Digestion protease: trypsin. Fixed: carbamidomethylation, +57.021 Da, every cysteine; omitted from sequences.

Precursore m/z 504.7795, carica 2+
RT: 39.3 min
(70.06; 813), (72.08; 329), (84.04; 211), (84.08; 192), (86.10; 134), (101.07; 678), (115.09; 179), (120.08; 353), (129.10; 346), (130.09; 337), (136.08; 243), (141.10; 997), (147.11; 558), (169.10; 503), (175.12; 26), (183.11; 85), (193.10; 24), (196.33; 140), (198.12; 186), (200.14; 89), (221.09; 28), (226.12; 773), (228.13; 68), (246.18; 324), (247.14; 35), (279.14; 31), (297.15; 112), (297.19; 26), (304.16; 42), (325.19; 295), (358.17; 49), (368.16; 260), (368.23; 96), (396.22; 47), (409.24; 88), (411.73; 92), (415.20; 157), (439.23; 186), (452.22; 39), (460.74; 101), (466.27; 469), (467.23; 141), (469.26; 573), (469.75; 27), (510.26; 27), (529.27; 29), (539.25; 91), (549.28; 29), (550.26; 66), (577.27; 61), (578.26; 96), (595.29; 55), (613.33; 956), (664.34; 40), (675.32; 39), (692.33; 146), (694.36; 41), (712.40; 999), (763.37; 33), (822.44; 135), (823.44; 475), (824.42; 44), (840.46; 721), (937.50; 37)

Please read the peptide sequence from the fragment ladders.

With m/z 504.7795 and charge 2+, the precursor has a neutral mass of 1007.544 Da.

The y ladder begins at 19.018 (water plus a proton) and is read from the C-terminus:
y1 147.11: +128.09 = K
y2 246.18: +99.07 = V
y3 409.24: +163.06 = Y
y4 466.27: +57.03 = G
y5 613.33: +147.06 = F
y6 712.40: +99.07 = V
y7 840.46: +128.06 = Q
Beyond the last y ion, up to the whole peptide (MH+): 168.09 = a mass that would fit A + P

b ladder (N-terminus first), start = proton (1.007):
b2 169.10: +168.09 = a mass that would fit A + P
b3 297.15: +128.05 = Q
b4 396.22: +99.07 = V
b(n) 763.37: +367.15 = a gap (residues unknown)
The whole peptide (MH+ - H2O) lies 227.17 above the last b ion, matching a mass that would fit K + V

What the steps support is (168.09 Da)QVFGYVK; they leave the rest open.

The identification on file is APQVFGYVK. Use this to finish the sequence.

AP weighs 168.090, for the gap of 168.09.
Peptide mass: 1007.544 Da (calculated).

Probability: 99%
Assignments: 72.08: imm V, 84.04: imm Q-NH3, 84.08: imm K-NH3, 101.07: imm Q, 120.08: imm F, 129.10: y1-H2O, 130.09: y1-NH3, 136.08: imm Y, 141.10: a2, 147.11: y1, 169.10: b2, 193.10: GY-CO internal, 198.12: PQ-CO internal, 200.14: QV-CO internal, 221.09: GY internal, 226.12: PQ internal, 228.13: QV internal, 246.18: y2, 247.14: VF internal, 279.14: b3-H2O, 297.15: b3, 304.16: VFG internal, 325.19: PQV internal, 368.16: FGY internal, 368.23: a4, 396.22: b4, 409.24: y3, 460.74: y8-NH3²⁺, 466.27: y4, 467.23: VFGY internal, 469.26: y8²⁺, 613.33: y5, 712.40: y6, 763.37: b7, 823.44: y7-NH3, 840.46: y7